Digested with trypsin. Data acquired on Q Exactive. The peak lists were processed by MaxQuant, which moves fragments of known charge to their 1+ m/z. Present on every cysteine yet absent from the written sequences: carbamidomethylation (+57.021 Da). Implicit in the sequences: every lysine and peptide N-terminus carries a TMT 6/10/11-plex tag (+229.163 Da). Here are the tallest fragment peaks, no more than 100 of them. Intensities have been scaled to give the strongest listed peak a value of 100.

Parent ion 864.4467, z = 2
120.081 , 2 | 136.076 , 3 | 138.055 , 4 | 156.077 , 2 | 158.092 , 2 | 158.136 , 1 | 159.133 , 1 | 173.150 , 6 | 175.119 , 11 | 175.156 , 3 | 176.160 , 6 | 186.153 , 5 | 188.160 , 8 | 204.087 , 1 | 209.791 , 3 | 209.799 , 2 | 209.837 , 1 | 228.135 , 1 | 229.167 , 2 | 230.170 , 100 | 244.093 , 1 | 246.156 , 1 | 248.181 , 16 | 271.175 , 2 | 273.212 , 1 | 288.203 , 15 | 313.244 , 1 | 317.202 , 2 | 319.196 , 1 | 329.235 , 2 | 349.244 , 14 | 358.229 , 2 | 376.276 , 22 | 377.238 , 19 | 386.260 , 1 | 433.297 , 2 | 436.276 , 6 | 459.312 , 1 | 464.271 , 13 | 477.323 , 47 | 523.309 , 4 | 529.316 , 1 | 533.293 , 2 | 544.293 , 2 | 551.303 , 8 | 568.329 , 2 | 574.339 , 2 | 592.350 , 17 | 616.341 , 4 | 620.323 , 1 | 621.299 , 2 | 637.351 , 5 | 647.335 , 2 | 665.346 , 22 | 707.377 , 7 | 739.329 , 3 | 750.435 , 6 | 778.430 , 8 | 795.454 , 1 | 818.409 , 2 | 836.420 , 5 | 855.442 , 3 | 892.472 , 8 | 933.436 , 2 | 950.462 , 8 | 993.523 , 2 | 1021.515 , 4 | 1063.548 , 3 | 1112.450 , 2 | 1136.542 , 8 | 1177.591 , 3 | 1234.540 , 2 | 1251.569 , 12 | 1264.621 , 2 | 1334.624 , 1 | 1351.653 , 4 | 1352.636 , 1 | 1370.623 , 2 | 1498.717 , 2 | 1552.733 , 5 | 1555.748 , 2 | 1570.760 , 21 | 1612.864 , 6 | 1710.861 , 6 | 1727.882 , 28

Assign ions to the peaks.
mz,ion
376.28,y1
477.32,y2
592.35,y3
707.38,y4
836.42,y5
950.46,y6
1063.55,y7
1177.59,y8
1264.62,y9
1351.65,y10
377.24,b1
464.27,b2
551.30,b3
665.35,b4
778.43,b5
892.47,b6
1021.52,b7
1136.54,b8
1251.57,b9
459.31,y2-H2O
574.34,y3-H2O
818.41,y5-H2O
933.44,y6-NH3
533.29,b3-H2O
647.34,b4-H2O
1234.54,b9-NH3
349.24,a1
436.28,a2
523.31,a3
637.35,a4
750.44,a5
993.52,a7
855.44,parent-H2O(2+)
1727.88,parent
228.14,internal NL
244.09,internal NE
120.08,imm(F)
230.17,tag ion

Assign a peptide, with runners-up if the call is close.
FSSNLNEDDTK
Reliability: confident

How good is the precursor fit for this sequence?
By calculation the m/z is 864.4462, which means an error of +0.5 ppm.